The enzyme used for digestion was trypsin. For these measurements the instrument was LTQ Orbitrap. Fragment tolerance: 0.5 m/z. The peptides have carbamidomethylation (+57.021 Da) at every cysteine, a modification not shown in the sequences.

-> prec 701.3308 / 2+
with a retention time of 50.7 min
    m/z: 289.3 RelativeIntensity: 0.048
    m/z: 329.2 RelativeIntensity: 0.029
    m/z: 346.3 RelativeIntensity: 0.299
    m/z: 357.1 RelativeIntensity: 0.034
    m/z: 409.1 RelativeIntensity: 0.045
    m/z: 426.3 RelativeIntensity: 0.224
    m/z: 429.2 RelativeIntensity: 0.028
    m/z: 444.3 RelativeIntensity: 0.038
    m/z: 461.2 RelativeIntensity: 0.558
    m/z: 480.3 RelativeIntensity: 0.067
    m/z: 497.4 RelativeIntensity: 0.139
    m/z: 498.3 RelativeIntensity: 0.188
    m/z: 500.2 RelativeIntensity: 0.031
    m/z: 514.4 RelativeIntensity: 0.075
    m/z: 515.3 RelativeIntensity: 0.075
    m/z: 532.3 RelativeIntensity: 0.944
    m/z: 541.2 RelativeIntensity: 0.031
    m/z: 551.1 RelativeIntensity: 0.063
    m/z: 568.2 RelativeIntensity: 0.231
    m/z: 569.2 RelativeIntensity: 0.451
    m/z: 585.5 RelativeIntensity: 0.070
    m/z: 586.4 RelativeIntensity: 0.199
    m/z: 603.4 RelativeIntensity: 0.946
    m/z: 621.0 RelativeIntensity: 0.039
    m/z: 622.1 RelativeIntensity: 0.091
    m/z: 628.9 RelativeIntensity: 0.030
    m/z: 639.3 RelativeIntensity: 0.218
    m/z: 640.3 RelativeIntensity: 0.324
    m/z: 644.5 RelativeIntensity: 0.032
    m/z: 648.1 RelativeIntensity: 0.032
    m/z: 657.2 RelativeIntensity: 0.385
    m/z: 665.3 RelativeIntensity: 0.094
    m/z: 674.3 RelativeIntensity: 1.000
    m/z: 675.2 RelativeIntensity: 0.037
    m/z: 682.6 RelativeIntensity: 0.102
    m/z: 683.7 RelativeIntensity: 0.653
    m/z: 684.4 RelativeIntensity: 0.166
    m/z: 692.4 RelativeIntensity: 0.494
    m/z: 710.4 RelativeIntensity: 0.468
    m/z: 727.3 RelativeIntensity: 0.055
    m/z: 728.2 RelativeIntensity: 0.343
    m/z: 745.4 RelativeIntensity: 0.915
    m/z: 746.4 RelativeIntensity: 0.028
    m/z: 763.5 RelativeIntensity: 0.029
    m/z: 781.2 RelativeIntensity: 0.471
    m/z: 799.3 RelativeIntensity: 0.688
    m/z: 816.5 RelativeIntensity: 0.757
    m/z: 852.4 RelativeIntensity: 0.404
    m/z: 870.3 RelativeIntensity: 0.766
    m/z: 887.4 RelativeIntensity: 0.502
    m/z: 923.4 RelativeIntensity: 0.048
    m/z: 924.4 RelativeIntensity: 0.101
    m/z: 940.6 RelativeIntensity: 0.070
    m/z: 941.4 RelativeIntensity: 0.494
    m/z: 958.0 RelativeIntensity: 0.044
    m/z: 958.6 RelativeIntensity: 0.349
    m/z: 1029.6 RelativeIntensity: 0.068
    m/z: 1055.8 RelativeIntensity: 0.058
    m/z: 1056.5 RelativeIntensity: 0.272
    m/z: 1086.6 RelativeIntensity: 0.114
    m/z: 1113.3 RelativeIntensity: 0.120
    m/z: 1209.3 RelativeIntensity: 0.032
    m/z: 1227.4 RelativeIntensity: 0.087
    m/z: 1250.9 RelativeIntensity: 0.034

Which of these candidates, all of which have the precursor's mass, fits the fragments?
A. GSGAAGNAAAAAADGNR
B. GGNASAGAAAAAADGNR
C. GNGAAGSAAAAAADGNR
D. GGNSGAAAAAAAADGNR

Candidate D. Matched fragment ions of the b and y series: 22 for A, 22 for B, 21 for C and 25 for D.

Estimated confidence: 0.90
Labelled peaks: 289.3 (y2); 329.2 (y3-NH3); 346.3 (y3); 426.3 (b6-H2O); 461.2 (y4); 497.4 (b7-H2O); 498.3 (b7-NH3); 532.3 (y5); 568.2 (b8-H2O); 586.4 (b8); 603.4 (y6); 639.3 (b9-H2O); 644.5 (y15^2); 657.2 (b9); 674.3 (y7); 675.2 (y7 M+1); 692.4 (prec-H2O^2); 710.4 (b10-H2O); 727.3 (y8-H2O); 728.2 (b10); 745.4 (y8); 746.4 (y8 M+1); 799.3 (b11); 816.5 (y9); 852.4 (b12-H2O); 870.3 (b12); 887.4 (y10); 923.4 (b13-H2O); 924.4 (b13-NH3); 940.6 (y11-H2O); 941.4 (b13); 958.6 (y11); 1029.6 (y12); 1056.5 (b14); 1086.6 (y13); 1113.3 (b15); 1227.4 (b16)